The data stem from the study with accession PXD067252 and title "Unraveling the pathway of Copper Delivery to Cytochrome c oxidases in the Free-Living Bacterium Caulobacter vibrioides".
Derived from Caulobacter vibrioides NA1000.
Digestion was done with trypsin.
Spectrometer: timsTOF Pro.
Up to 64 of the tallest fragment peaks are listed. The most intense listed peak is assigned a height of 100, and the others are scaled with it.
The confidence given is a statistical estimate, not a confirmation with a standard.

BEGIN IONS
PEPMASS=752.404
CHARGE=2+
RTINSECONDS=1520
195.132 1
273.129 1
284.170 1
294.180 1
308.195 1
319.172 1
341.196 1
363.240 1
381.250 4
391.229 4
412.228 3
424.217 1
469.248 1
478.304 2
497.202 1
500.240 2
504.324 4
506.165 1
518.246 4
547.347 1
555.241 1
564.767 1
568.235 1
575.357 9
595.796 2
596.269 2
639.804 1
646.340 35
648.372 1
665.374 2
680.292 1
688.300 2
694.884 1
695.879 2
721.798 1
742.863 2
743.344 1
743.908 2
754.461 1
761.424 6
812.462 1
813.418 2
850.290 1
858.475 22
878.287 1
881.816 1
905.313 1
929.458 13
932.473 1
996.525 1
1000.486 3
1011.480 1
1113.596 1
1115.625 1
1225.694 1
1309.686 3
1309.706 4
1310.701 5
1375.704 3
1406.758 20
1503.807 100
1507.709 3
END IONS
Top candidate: PPPVLAPADPHAGHK [99%]
PTMs: none
Calculated mass: 1502.7994 Da
Intensity explained: 79%
Bonds covered: 9 of 14
Protein: Copper resistance protein B (CCNA_01016, A0A0H3C699)
Residues: 39-53
Precursor neutral mass: 1502.793 Da
Termini: one end was not made by the enzyme
Peaks accounted for: 284.170 is y2 | 294.180 is internal PPV | 341.196 is y3 | 363.240 is a4 | 381.250 is internal PVLA | 391.229 is b4 | 412.228 is y4 | 478.304 is internal PPVLA | 500.240 is internal PHAGH | 504.324 is b5 | 575.357 is b6 | 646.340 is y6 | 694.884 is y14-H2O²⁺ | 743.344 is y7-H2O | 743.908 is prec-NH3²⁺ | 858.475 is b9 | 929.458 is y9 | 1000.486 is y10 | 1113.596 is y11 | 1309.706 is y13 | 1310.701 is y13+i | 1406.758 is y14 | 1503.807 is prec